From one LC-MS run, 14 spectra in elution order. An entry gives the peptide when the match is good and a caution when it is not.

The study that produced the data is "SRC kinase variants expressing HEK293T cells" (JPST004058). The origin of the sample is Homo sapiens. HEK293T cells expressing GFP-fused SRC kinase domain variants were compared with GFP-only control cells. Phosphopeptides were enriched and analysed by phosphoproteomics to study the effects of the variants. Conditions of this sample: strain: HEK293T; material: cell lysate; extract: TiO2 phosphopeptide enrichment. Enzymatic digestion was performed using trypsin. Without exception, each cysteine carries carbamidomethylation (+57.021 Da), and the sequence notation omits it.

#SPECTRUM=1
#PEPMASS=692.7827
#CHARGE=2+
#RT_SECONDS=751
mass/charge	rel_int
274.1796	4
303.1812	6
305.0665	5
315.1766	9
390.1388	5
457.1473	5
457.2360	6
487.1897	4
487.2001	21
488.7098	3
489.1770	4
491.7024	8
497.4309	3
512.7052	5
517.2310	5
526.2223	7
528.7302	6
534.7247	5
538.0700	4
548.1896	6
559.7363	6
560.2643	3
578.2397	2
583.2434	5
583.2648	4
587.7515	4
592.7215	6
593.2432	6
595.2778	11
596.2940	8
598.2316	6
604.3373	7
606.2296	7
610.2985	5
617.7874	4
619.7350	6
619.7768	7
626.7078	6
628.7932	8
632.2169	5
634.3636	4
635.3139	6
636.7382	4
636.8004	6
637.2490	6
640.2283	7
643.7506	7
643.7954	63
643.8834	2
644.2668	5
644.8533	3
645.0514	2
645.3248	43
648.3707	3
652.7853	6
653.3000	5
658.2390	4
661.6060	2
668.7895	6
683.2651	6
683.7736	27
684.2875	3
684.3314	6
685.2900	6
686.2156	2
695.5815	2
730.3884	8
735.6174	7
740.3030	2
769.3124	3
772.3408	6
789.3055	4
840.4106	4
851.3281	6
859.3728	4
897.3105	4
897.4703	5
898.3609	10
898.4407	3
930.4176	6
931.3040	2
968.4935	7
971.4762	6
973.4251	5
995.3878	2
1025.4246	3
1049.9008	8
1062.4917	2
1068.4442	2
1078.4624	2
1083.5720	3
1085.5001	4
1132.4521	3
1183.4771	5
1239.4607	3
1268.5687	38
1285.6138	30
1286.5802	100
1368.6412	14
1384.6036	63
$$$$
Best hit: LSS[+79.9663]SASREPY[+79.9663]K - tentative, 45%; alternatively LSSS[+79.9663]ASREPY[+79.9663]K - speculative, 35%; alternatively LS[+79.9663]SSASREPY[+79.9663]K - speculative, 15%
Species: Homo sapiens
Peak assignments (top candidate): 390.14 y2 +Y[+79.9663]K; 487.20 y3 +P; 772.34 y5 +RE; 859.37 y6 +S; 930.42 y7 +A; 592.72 y9^2+ +S[+79.9663]S; 769.31 b7; 898.36 b8 +E; 619.74 b10^2+ +PY[+79.9663]; 598.23 y4-H2O; 643.80 precursor-H3PO4^2+; 683.77 precursor-H2O^2+

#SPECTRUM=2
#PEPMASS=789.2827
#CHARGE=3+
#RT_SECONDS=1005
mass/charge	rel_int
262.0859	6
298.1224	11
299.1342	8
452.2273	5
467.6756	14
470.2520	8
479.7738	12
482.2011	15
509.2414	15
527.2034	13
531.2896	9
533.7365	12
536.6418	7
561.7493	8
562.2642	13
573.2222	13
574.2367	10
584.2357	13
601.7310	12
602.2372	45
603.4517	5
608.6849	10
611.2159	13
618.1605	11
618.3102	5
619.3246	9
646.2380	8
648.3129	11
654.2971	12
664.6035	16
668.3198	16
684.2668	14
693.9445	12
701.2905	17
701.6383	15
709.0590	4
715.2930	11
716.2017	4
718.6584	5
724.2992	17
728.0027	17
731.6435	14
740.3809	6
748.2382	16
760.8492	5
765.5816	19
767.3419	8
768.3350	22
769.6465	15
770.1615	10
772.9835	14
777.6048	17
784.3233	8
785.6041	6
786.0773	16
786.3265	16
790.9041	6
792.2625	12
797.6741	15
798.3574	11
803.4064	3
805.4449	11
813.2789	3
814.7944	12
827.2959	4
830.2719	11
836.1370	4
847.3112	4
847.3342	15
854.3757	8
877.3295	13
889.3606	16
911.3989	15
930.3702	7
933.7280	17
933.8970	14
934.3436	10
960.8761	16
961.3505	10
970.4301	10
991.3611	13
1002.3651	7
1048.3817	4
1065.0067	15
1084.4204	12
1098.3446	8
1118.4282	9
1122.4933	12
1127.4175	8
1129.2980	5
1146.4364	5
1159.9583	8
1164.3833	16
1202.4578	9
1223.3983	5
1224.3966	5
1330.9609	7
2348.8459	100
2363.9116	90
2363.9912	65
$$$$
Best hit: NM[+15.9949]GGPY[+79.9663]GGGNYGPGGSGGSGGY[+79.9663]GGR - tentative, 55%; alternatively NM[+15.9949]GGPYGGGNY[+79.9663]GPGGSGGSGGY[+79.9663]GGR - speculative, 10%; alternatively NM[+15.9949]GGPY[+79.9663]GGGNYGPGGSGGS[+79.9663]GGYGGR - speculative, 10%; alternatively NM[+15.9949]GGPY[+79.9663]GGGNYGPGGS[+79.9663]GGSGGYGGR - speculative, 5%; alternatively something unlisted - speculative, 20%
Species: Homo sapiens
Peak assignments (top candidate): 646.24 y6; 847.31 y9 +GGS; 934.34 y10 +S; 467.68 y10^2+; 991.36 y11 +G; 1048.38 y12 +G; 573.22 y13^2+ +P; 1202.46 y14 +G; 601.73 y14^2+; 262.09 b2 +NM[+15.9949]; 716.20 b6; 1164.38 b11; 1127.42 y13-H2O

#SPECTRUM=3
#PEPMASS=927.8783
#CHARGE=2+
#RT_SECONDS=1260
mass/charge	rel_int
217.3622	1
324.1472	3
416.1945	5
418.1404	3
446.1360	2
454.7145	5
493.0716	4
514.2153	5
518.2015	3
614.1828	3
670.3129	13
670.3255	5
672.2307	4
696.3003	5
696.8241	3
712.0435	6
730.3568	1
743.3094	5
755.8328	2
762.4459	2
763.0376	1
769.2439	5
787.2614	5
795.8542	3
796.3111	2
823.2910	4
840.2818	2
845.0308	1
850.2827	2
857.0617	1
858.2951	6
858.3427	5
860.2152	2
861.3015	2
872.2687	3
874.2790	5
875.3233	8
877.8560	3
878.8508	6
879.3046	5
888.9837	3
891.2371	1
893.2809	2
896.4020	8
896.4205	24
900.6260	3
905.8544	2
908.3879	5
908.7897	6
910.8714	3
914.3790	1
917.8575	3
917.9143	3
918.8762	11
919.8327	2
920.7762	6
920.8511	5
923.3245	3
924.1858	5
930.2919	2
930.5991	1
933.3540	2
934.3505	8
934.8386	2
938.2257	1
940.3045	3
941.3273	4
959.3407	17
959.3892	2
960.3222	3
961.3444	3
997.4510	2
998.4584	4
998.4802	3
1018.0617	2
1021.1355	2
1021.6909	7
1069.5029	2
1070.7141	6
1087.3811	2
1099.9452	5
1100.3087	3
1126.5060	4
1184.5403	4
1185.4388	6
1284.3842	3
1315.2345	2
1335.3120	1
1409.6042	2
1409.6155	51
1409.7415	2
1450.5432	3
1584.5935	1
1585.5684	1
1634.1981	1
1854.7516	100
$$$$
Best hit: Y[+79.9663]TTPEDATPEPGEDPR - good, 90%
Formula: C75H112N19O34P | Bond coverage: 7 of 15 | Species: Homo sapiens
Peak assignments: 670.31 y6; 896.40 y8 +PE; 997.45 y9 +T; 1409.62 y13; 755.83 y14^2+ +T; 446.14 b3 +Y[+79.9663]TT; 672.23 b5 +PE; 787.26 b6 +D; 858.30 b7 +A; 959.34 b8 +T; 1185.44 b10 +PE; 696.30 y13-H2O^2+; 769.24 b6-H2O; 840.28 b7-H2O; 941.33 b8-H2O; 1450.54 b13-H2O; 418.14 a3; 918.88 precursor-H2O^2+; 1854.75 precursor; 514.22 internal PEDAT

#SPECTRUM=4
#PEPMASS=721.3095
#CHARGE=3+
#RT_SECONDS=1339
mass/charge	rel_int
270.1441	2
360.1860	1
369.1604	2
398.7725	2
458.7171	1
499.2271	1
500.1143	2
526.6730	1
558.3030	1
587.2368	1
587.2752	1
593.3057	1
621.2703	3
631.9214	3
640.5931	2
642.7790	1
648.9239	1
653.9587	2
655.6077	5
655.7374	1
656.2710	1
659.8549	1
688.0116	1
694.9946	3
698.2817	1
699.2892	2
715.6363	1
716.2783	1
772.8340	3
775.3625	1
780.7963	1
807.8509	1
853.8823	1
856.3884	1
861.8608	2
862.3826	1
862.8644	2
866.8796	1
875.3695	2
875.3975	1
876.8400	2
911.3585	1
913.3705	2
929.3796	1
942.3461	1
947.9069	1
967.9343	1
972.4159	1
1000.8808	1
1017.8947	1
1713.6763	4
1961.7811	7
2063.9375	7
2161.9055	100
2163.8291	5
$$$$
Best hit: SLHLS[+79.9663]PQEQSASY[+79.9663]QDRR - speculative, 20%; alternatively SLHLS[+79.9663]PQEQSAS[+79.9663]YQDRR - speculative, 10%; alternatively SLHLS[+79.9663]PQEQS[+79.9663]ASYQDRR - speculative, 10%; alternatively S[+79.9663]LHLSPQEQSAS[+79.9663]YQDRR - speculative, 5%; alternatively something unlisted - tentative, 55%
Peak assignments (top candidate): 772.83 y12^2+; 1961.78 y15 +HLS[+79.9663]; 972.42 b8; 587.24 y9-NH3^2+; 621.27 b11-NH3^2+; 715.64 precursor-NH3^3+; 2161.91 precursor

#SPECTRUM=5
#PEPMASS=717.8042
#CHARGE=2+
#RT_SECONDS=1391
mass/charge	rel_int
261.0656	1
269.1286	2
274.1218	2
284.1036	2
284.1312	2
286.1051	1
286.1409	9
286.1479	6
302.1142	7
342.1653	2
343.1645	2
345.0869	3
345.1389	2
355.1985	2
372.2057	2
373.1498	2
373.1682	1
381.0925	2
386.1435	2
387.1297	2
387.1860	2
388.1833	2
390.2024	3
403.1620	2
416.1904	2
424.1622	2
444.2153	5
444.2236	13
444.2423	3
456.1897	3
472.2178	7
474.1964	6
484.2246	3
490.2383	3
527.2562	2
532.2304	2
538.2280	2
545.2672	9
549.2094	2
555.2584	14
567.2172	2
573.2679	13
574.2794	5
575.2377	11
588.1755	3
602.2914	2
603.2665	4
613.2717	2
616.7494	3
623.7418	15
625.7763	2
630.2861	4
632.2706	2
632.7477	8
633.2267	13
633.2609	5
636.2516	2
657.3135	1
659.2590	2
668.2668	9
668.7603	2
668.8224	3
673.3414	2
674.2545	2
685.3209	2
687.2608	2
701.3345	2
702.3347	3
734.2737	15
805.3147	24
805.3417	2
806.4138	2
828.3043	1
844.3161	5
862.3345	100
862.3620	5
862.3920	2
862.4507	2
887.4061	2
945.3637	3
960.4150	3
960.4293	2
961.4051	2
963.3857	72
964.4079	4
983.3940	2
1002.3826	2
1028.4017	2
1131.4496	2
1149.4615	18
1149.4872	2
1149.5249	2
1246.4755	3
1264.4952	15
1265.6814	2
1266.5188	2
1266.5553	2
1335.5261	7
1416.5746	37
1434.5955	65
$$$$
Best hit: VADWTGATY[+79.9663]QDK - firm, 99%
Formula: C60H88N15O24P | Bond coverage: 9 of 11 | Species: Homo sapiens
Peak assignments: 390.20 y3 +QDK; 633.23 y4 +Y[+79.9663]; 734.27 y5 +T; 805.31 y6 +A; 403.16 y6^2+; 862.33 y7 +G; 963.39 y8 +T; 1149.46 y9 +W; 575.24 y9^2+; 1264.50 y10 +D; 632.75 y10^2+; 1335.53 y11 +A; 668.27 y11^2+; 286.14 b3 +VAD; 472.22 b4 +W; 573.27 b5 +T; 630.29 b6 +G; 701.33 b7 +A; 373.17 y3-NH3; 844.32 y7-H2O; 945.36 y8-H2O; 1131.45 y9-H2O; 1246.48 y10-H2O; 623.74 y10-H2O^2+; 659.26 y11-H2O^2+; 555.26 b5-H2O; 444.22 a4; 602.29 a6; 668.82 precursor-H3PO4^2+; 1434.60 precursor; 302.11 internal DW; 345.09 internal TY[+79.9663]; 373.15 internal ADW; 416.19 internal WTGA; 474.20 internal ADWT

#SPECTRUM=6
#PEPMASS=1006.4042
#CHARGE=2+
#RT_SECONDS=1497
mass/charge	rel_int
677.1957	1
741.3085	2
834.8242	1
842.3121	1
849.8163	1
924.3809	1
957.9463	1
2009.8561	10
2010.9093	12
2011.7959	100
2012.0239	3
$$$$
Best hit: LAEQAERY[+79.9663]DDMATCMK - tentative, 60%; alternatively something unlisted - tentative, 40%
Peak assignments: 741.31 y6; 849.82 y13^2+; 2011.80 precursor

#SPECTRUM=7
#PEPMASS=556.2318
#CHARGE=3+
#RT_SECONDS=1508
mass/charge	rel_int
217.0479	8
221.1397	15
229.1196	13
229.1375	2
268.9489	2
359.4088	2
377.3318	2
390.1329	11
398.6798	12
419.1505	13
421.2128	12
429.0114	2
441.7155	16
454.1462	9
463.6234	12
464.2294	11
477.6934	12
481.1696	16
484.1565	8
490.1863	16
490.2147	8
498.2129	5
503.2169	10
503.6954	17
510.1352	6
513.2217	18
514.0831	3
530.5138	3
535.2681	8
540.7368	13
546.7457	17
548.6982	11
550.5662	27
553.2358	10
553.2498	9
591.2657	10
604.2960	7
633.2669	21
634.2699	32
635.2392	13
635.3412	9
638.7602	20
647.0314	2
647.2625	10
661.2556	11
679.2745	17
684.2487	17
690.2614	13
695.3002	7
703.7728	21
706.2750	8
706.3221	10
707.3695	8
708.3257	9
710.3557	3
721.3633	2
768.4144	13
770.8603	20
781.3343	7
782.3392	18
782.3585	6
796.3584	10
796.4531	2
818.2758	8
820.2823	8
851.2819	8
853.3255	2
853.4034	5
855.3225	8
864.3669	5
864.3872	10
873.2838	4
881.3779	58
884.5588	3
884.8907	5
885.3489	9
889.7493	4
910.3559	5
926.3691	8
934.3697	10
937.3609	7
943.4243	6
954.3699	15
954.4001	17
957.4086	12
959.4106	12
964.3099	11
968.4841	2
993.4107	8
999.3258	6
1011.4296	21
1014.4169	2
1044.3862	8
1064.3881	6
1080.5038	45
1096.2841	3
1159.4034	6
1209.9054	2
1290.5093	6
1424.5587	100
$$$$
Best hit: EIY[+79.9663]THFTCATDTK - firm, 99%
Formula: C69H104N17O27PS | Bond coverage: 8 of 12
Peak assignments: 464.23 y4; 535.27 y5 +A; 695.30 y6 +C; 796.36 y7 +T; 398.68 y7^2+; 943.42 y8 +F; 540.74 y9^2+ +H; 591.27 y10^2+ +T; 1424.56 y11 +Y[+79.9663]; 703.77 y11-H2O^2+; 853.33 b6-H2O; 954.37 b7-H2O; 477.69 b7-H2O^2+; 550.57 precursor-NH3^3+

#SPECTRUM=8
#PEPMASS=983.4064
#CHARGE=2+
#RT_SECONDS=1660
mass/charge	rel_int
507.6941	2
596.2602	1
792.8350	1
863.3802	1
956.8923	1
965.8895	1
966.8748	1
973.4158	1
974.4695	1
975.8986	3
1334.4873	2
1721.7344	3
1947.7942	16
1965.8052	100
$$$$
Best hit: EDHGRGY[+79.9663]FEYIEENK - speculative, 35%; alternatively EDHGRGYFEY[+79.9663]IEENK - speculative, 20%; alternatively something unlisted - tentative, 45%
Peak assignments (top candidate): 792.84 y12^2+; 1721.73 y13 +H; 1334.49 b10; 1965.81 precursor

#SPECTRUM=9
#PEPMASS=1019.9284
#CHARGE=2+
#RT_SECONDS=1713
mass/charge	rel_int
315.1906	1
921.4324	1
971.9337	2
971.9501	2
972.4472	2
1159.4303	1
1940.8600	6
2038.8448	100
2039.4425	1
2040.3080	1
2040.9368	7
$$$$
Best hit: RRDEDMLY[+79.9663]S[+79.9663]PELAQR - tentative, 60%; alternatively something unlisted - tentative, 40%
Peak assignments: 2038.84 precursor

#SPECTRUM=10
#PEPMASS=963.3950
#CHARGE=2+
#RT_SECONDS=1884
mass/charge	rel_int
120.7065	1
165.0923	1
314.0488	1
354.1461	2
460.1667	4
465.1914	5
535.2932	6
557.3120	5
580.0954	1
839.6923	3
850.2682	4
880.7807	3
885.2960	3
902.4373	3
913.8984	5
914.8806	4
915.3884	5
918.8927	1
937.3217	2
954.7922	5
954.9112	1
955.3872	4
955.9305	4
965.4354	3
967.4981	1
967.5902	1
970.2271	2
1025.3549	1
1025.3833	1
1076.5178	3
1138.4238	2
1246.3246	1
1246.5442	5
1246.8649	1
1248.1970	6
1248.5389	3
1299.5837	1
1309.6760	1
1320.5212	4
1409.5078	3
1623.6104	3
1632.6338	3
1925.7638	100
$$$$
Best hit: VGLIGSCTNSSY[+79.9663]EDMGR - tentative, 55%; alternatively something unlisted - tentative, 45%
Peak assignments: 850.27 y6; 937.32 y7 +S; 902.44 b9; 1076.52 b11 +SS

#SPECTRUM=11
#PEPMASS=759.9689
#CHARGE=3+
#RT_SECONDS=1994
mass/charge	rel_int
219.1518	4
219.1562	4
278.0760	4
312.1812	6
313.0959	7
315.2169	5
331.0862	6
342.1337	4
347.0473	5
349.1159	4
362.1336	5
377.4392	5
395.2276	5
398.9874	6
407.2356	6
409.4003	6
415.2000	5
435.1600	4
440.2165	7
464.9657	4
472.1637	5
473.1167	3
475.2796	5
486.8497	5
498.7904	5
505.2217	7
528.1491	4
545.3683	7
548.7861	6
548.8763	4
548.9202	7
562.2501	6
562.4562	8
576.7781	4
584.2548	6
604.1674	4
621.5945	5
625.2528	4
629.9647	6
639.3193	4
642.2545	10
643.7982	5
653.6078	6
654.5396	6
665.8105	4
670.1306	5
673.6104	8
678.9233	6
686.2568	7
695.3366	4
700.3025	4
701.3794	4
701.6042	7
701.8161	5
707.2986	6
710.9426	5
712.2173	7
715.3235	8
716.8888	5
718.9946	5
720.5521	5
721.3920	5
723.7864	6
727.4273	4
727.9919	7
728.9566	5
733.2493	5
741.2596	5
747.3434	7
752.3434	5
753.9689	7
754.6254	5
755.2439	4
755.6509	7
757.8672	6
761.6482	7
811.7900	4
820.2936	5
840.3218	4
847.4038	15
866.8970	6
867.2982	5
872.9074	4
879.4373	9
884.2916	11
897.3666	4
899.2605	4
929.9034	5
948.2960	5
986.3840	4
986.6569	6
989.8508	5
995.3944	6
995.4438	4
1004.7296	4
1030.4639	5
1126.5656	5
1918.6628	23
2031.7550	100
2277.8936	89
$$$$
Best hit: FVINY[+79.9663]DYPNSSEDY[+79.9663]VHR - fair, 65%; alternatively FVINYDY[+79.9663]PNSSEDY[+79.9663]VHR - speculative, 10%; alternatively FVINY[+79.9663]DYPNSS[+79.9663]EDYVHR - speculative, 5%; alternatively FVINY[+79.9663]DYPNS[+79.9663]SEDYVHR - speculative, 5%; alternatively something unlisted - speculative, 15%
Species: Homo sapiens
Peak assignments (top candidate): 312.18 y2 +HR; 642.25 y10^2+; 723.79 y11^2+ +Y; 1918.66 y14 +NY[+79.9663]D; 2031.76 y15 +I; 710.94 y16^3+ +V; 995.39 b7; 219.15 a2; 753.97 precursor-H2O^3+; 2277.89 precursor

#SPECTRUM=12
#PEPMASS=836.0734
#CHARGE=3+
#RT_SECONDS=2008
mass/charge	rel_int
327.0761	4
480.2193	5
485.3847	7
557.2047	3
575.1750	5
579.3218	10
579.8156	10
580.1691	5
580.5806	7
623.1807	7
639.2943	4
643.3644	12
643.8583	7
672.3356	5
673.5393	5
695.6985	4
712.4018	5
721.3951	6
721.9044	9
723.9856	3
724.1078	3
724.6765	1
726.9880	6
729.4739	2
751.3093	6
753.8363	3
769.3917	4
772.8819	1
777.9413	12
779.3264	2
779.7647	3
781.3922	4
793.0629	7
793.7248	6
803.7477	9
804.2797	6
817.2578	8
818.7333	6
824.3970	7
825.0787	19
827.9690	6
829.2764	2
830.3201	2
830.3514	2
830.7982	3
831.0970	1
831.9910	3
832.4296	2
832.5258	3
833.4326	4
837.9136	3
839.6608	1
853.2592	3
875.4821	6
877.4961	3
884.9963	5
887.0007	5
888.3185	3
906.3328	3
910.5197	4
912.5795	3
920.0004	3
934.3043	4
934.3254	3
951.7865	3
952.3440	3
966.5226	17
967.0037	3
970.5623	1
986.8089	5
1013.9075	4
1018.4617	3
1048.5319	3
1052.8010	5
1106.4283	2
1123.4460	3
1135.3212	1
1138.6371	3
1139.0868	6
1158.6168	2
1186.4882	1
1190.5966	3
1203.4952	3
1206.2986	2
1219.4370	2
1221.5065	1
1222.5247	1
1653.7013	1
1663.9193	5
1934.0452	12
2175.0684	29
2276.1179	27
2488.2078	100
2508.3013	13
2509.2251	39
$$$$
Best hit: ETTY[+79.9663]YDVLGVKPNATQEELKK - good, 95%
Formula: C108H173N26O40P | Bond coverage: 11 of 20 | Species: Homo sapiens
Peak assignments: 875.48 y7; 579.32 y10^2+ +PNA; 643.36 y11^2+ +K; 721.40 y13^2+ +GV; 777.94 y14^2+ +L; 885.00 y16^2+ +DV; 966.52 y17^2+ +Y; 2175.07 y18 +Y[+79.9663]; 2276.12 y19 +T; 793.06 y20^3+ +T; 575.18 b4; 853.26 b6 +YD; 952.34 b7 +V; 1221.51 b10 +LGV; 712.40 y13-H2O^2+; 934.33 b7-H2O; 1203.50 b10-H2O

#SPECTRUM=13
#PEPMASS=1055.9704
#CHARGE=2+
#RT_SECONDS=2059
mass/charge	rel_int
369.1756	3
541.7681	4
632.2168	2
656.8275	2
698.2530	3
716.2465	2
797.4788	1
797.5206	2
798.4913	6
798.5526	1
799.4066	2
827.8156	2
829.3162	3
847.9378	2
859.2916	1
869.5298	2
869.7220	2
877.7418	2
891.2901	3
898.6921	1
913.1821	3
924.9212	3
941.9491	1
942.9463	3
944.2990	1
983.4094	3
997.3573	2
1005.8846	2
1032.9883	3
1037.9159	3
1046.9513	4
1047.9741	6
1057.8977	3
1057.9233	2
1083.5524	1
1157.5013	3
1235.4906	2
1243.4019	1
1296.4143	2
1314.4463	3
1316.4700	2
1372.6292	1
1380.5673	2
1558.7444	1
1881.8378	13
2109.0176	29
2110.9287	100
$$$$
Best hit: TGAPQY[+79.9663]GSY[+79.9663]GTAPVNLNIK - tentative, 45%; alternatively TGAPQY[+79.9663]GS[+79.9663]YGTAPVNLNIK - speculative, 10%; alternatively something unlisted - tentative, 45%
Peak assignments (top candidate): 797.48 y7; 1881.84 y16; 698.25 b6; 1243.40 b11; 1314.45 b12 +A; 1296.41 b12-H2O; 1046.95 precursor-H2O^2+; 2110.93 precursor

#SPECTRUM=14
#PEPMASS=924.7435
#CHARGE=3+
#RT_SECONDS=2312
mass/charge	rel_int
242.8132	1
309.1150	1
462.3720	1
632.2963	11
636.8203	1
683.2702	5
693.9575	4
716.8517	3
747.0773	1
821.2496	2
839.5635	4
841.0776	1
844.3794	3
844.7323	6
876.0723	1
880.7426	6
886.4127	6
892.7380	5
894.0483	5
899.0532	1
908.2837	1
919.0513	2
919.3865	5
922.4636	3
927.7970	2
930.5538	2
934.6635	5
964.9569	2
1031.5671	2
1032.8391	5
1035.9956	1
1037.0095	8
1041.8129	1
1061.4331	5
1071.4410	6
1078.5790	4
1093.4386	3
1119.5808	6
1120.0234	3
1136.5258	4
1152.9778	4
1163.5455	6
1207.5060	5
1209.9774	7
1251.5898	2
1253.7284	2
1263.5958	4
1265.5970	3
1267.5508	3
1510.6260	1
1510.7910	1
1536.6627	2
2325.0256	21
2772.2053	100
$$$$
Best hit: ENGFSS[+79.9663]PPQIKDEPEDDGYFVPPK - tentative, 50%; alternatively ENGFS[+79.9663]SPPQIKDEPEDDGYFVPPK - speculative, 10%; alternatively something unlisted - tentative, 40%
Peak assignments (top candidate): 922.46 y8; 1263.60 y11 +PED; 632.30 y11^2+; 1036.00 y18^2+; 2325.03 y20 +SS[+79.9663]; 1093.44 b19^2+; 1207.51 b21-H2O^2+; 919.05 precursor-NH3^3+; 2772.21 precursor; 919.39 precursor-NH3^3+ isotope